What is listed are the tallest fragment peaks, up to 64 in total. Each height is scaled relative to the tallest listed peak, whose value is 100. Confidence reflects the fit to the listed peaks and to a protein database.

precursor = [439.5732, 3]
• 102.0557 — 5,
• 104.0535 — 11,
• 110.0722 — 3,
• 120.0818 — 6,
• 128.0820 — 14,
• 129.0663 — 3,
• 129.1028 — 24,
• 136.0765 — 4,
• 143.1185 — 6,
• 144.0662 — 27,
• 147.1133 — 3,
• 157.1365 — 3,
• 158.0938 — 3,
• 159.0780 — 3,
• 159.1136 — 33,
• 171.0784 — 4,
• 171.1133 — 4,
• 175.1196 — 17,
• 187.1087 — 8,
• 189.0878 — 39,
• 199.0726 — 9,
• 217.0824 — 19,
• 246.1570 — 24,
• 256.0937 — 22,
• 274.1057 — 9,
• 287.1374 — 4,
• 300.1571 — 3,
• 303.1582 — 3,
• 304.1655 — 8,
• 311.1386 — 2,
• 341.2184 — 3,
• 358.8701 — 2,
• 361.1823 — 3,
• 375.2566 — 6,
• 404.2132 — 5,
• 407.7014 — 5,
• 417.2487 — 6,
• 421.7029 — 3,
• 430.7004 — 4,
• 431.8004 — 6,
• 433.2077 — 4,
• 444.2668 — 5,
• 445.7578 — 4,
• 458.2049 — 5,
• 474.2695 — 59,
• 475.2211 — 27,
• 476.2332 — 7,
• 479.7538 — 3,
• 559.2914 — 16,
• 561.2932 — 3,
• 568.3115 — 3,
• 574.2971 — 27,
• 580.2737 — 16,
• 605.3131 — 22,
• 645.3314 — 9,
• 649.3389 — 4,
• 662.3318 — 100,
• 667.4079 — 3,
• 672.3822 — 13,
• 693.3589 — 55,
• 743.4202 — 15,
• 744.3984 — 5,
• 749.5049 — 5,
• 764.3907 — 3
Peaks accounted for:
104.05 immonium M
158.09 y1-NH3+
175.12 y1+
246.16 y2+
300.16 int LAD
361.18 y3+
444.27 b4+
458.20 y4-NH3+
475.22 y4+
559.29 b5+
574.30 y5+
645.33 y6+
672.38 b6+
743.42 b7+
Call: KMLADLAVNDAR, 99%
Modifications: none; Chemical formula: C55H97N17O18S; Precursor error: +4.5 ppm; Explained intensity: 23%; Bonds covered: 8 of 11; Protein: Large ribosomal subunit protein bL20 (rplT, A0A1M6F744); Location: 93-104

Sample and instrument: Biological source: Desulfofundulus sp. TPOSR. Conditions of this sample: strain: TPOSR (DSM 110707); genome: GCF_011393055.1; material: cells; treatment: lactate (20 mM) as electron donor; time: mid-exponential phase. Cleavage enzyme: trypsin. Fragmentation was carried out by HCD, with Orbitrap Exploris 480 as the instrument.